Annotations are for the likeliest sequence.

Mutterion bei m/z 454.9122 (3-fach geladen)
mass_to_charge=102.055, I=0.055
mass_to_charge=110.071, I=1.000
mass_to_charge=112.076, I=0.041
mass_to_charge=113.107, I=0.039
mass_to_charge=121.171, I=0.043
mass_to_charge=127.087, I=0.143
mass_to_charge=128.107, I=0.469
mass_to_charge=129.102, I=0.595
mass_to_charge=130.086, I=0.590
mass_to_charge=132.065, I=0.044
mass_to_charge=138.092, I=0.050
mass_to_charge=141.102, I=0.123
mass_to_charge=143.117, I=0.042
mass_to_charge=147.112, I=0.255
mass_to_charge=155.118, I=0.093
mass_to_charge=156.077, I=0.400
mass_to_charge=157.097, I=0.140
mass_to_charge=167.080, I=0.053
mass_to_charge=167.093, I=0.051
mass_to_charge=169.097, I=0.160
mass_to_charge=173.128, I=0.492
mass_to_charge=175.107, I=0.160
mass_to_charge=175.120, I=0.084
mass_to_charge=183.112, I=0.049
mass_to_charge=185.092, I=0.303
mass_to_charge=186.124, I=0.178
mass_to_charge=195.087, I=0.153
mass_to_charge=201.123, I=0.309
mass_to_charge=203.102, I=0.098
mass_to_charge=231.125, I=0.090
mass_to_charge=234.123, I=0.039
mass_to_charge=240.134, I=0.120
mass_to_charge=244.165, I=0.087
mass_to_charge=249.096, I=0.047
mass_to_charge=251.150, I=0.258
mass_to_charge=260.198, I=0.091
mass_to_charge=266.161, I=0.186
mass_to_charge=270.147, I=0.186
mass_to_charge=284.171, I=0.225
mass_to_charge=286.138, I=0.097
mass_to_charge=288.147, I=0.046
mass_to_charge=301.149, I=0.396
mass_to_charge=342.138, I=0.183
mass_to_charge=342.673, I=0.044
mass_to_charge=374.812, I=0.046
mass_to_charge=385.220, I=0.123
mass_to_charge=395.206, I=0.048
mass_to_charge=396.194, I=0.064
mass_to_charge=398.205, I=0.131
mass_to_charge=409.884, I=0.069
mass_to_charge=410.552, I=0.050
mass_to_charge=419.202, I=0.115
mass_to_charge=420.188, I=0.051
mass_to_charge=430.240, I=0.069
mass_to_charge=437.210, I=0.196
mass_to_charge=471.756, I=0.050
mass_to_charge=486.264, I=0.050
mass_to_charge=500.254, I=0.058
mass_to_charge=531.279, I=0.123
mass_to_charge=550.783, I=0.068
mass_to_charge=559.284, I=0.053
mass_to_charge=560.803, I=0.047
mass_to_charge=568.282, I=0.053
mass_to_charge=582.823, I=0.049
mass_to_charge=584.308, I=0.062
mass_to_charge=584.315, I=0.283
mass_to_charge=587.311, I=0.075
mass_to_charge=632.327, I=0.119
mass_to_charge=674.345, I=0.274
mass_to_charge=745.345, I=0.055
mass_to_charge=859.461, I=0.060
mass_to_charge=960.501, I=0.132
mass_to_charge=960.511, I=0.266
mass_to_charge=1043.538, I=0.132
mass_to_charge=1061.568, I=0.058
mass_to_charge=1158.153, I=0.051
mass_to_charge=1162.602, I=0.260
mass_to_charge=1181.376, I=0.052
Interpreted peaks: 147.112 -> y1 +K; 284.171 -> y2 +H; 385.220 -> y3 +T; 486.264 -> y4 +T; 587.311 -> y5 +T; 674.345 -> y6 +S; 859.461 -> y7 +K[Carbamidomethyl]; 430.240 -> y7(2+); 960.511 -> y8 +T; 1061.568 -> y9 +T; 531.279 -> y9(2+); 1162.602 -> y10 +T; 632.327 -> y11(2+) +T; 201.123 -> b2 +VT; 129.102 -> y1-H2O; 130.086 -> y1-NH3; 266.161 -> y2-H2O; 471.756 -> y8-H2O(2+); 1043.538 -> y9-H2O; 183.112 -> b2-H2O; 960.501 -> b9-H2O; 173.128 -> a2; 175.107 -> TT-CO internal; 185.092 -> TT-H2O internal; 203.102 -> TT internal; 110.071 -> imm. H
Proposed peptide: VTTTTK[Carbamidomethyl]STTTHK (0.90)
Molecular formula: C56H99N17O22
Calculated monoisotopic mass: 1361.7151 Da
Intensity explained: 52%
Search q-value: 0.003
Precursor neutral mass: 1361.715 Da
Order taken from the database: none

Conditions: Digestion of the proteins employed trypsin. Mass spectrometer: Q Exactive. These are deconvoluted peaks, so an ion of higher charge, the precursor included, can appear at its 1+ m/z.